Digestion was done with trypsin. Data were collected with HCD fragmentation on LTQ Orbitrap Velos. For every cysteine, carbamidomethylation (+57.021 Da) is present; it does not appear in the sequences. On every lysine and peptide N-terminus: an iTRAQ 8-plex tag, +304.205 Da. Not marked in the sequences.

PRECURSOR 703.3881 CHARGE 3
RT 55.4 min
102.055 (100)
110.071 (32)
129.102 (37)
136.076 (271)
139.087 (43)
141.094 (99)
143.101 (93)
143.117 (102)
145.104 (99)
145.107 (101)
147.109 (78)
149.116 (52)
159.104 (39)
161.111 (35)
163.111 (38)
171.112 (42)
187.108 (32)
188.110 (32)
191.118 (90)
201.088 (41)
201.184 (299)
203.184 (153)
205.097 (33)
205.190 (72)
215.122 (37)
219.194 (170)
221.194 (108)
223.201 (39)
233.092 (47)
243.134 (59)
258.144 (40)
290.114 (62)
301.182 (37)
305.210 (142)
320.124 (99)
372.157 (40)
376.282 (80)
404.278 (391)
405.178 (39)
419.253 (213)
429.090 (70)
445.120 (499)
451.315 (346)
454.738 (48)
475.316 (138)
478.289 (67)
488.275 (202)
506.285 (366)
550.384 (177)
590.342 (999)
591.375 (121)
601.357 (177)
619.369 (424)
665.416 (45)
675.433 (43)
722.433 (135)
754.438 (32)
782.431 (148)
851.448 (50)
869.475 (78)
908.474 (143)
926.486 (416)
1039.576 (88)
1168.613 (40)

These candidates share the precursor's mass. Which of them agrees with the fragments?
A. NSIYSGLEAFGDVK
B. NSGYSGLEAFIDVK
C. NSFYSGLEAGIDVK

A
How many b and y ions does each candidate match? 12 for A, 5 for B and 5 for C.

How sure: secure
Fragment annotation: 102.055: imm(E), 136.076: imm(Y), 143.117: internal-GL-CO, 171.112: internal-GL, 201.088: internal-EA, 205.097: internal-FG, 243.134: internal-LE, 258.144: internal-SGL, 305.210: tag ion, 320.124: internal-FGD, 405.178: internal-EAFG, 419.253: b1, 451.315: y1, 478.289: a2, 488.275: b2-H2O, 506.285: b2, 550.384: y2, 591.375: a3, 601.357: b3-H2O, 619.369: b3, 665.416: y3, 722.433: y4, 754.438: a4, 782.431: b4, 851.448: b5-H2O, 869.475: b5, 908.474: b6-H2O, 926.486: b6, 1039.576: b7, 1168.613: b8